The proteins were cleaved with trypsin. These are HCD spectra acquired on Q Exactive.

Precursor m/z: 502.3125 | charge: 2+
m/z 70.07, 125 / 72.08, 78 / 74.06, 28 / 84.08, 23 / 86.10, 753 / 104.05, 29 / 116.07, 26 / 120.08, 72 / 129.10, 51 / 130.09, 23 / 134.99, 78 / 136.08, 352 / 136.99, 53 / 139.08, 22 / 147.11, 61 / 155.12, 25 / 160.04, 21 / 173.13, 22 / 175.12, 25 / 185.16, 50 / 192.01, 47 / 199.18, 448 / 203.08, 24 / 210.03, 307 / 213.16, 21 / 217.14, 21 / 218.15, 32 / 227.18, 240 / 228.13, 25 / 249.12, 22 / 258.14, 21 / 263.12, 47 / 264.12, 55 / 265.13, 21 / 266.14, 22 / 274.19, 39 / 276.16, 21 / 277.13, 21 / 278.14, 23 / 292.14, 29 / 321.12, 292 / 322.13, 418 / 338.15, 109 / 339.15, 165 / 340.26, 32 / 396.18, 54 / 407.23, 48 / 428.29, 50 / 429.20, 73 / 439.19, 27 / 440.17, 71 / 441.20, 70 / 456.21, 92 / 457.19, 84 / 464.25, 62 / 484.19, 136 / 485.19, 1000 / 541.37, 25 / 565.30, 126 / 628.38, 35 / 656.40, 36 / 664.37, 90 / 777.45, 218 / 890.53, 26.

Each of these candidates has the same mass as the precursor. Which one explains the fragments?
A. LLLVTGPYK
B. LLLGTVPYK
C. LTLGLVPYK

Candidate A: LLLVTGPYK.

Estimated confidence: 99%
Peak annotations: 86.10 -> L/I immonium | 199.18 -> a2 | 136.08 -> Y immonium | 227.18 -> b2 | 777.45 -> y7 | 565.30 -> y5 | 70.07 -> P immonium | 664.37 -> y6 | 72.08 -> V immonium | 464.25 -> y4 | 147.11 -> y1 | 129.10 -> y1-H2O | 407.23 -> y3 | 340.26 -> b3 | 74.06 -> T immonium | 890.53 -> y8 | 130.09 -> y1-NH3 | 84.08 -> K-NH3 immonium | 258.14 -> internal VTG